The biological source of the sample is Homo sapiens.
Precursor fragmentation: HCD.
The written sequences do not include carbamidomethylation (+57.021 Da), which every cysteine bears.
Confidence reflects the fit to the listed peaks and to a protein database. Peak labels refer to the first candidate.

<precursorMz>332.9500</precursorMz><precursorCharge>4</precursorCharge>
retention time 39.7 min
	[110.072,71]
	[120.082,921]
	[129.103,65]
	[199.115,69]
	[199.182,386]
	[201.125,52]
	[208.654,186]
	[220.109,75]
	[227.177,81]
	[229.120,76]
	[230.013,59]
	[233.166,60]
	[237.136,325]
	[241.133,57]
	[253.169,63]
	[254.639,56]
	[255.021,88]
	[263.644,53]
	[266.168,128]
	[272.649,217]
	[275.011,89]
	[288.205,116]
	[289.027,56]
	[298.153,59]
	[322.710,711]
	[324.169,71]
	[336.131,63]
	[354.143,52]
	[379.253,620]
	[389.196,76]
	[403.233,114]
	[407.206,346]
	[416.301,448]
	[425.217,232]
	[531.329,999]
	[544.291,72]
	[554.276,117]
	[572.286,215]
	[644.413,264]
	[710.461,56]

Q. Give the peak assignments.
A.
416.30: y3
208.65: y3(2+)
531.33: y4
266.17: y4(2+)
644.41: y5
322.71: y5(2+)
379.25: y6(2+)
253.17: y6(3+)
237.14: b2
324.17: b3
425.22: b4
572.29: b5
129.10: y1-H2O
407.21: b4-H2O
554.28: b5-H2O
544.29: a5
199.18: int LI-CO
201.13: int ID-CO
227.18: int LI
229.12: int ID
110.07: Imm-H
120.08: Imm-F

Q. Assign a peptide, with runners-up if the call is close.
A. VHSTFLIDLRK (99%)

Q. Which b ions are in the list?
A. b2, b3, b4 and b5.

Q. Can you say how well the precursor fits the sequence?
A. Calculation gives m/z 332.9476, hence an error of +7.3 ppm.